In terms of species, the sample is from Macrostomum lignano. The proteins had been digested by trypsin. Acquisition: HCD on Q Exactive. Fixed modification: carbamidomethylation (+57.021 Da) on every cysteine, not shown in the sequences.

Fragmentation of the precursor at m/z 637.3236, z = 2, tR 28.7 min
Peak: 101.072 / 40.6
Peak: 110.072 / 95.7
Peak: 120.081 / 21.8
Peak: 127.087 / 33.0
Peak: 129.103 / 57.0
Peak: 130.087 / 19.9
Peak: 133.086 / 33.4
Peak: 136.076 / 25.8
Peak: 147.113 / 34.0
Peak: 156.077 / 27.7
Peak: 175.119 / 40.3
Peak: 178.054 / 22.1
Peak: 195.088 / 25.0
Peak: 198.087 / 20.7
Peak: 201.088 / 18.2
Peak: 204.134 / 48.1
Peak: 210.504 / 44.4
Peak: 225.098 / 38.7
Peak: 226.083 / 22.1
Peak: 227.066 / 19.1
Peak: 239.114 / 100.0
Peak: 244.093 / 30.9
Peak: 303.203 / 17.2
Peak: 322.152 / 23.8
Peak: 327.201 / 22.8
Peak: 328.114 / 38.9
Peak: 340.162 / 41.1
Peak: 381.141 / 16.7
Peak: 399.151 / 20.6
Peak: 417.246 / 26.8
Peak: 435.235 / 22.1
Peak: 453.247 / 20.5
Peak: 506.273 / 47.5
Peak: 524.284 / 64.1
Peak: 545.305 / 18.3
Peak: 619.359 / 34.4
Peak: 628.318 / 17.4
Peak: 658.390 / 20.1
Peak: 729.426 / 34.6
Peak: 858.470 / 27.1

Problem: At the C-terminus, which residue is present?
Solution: That is lysine (K).

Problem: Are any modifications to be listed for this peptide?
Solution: No reportable modification.

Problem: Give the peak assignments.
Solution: 147.113 y1 +K; 204.134 y2 +G; 303.203 y3 +V; 417.246 y4 +N; 545.305 y5 +Q; 658.390 y6 +L; 729.426 y7 +A; 858.470 y8 +E; 244.093 b2 +QD; 129.103 y1-H2O; 130.087 y1-NH3; 226.083 b2-H2O; 227.066 b2-NH3; 328.114 b3-NH3; 399.151 b4-NH3; 101.072 a1; 628.318 precursor-H2O++

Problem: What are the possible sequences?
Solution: QDTAEALQNVGK (confidence 99%)

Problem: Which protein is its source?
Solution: Prefoldin subunit 6 (BOX15_Mlig032216g1, A0A267EN28), residues 61 to 72 (other genes whose proteins hold it: 1).

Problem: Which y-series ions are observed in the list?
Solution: y1, y2, y3, y4, y5, y6, y7 and y8.

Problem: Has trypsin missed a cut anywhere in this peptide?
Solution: Missed cleavages: none.